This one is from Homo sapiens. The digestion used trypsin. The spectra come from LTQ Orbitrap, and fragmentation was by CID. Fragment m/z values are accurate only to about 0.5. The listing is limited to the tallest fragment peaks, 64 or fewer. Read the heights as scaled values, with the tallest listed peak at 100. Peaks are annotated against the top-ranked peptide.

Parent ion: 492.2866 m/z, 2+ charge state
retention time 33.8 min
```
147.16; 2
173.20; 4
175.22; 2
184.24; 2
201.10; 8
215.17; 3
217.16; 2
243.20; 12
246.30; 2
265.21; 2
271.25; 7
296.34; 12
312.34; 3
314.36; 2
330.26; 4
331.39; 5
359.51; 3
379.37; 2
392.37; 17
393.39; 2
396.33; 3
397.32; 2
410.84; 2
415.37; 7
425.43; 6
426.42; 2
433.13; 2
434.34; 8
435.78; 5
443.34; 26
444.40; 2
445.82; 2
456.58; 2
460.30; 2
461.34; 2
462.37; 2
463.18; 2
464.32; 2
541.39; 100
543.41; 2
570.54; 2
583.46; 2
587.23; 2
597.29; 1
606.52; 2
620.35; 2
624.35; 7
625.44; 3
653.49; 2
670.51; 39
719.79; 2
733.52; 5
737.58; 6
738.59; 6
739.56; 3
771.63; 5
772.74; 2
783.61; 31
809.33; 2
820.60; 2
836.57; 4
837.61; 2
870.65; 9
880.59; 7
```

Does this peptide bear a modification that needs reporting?
No, nothing to report.

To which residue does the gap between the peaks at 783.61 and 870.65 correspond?
The distance between the peaks is 87.04, which fits the residue mass of serine (S), 87.03.

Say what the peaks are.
[(175.22, "y1"), (331.39, "y3"), (541.39, "y5"), (271.25, "y5(2+)"), (670.51, "y6"), (783.61, "y7"), (392.37, "y7(2+)"), (870.65, "y8"), (443.34, "b4"), (296.34, "b3-18"), (425.43, "b4-18"), (173.20, "a2"), (415.37, "a4")]

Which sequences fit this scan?
LSIEPIGVR (0.99)

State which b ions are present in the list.
b4.

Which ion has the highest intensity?
Assignment for m/z 541.39: y5, i.e. the last 5 residues (PIGVR), charge 1+.